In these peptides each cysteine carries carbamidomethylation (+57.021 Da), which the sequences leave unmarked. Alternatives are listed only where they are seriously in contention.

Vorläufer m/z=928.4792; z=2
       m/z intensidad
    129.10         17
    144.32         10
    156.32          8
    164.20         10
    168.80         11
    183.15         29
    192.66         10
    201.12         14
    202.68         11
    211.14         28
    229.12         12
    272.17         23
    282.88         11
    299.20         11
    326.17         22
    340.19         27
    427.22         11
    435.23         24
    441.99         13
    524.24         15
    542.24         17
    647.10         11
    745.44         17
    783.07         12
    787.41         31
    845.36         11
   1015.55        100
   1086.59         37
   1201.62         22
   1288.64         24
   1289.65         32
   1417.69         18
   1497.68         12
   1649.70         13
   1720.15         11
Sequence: DLPLESDAPSSPVIYPR (0.99)
Chemical formula: C83H130N20O28; Theoretical neutral mass: 1854.9363 Da; Explained intensity: 64%; Cleavages seen: 9 of 16; Residues whose order the peaks leave open: D1-L2, P9-I14, P16-R17
Explained peaks: internal-LP-CO = 183.15, a2 = 201.12, internal-LP = 211.14, b2 = 229.12, y2 = 272.17, b3 = 326.17, internal-PLE = 340.19, internal-PLES = 427.22, y3 = 435.23, internal-PLESD = 542.24, y9 = 1015.55, y10 = 1086.59, y11 = 1201.62, y12 = 1288.64, y12 iso1 = 1289.65, y13 = 1417.69

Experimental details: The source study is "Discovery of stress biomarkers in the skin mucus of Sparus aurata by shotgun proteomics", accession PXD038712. This sample is of Sparus aurata origin. The sample: material: skin mucus; treatment: hypoxia. Digestion was done with trypsin. The instrument was Q Exactive.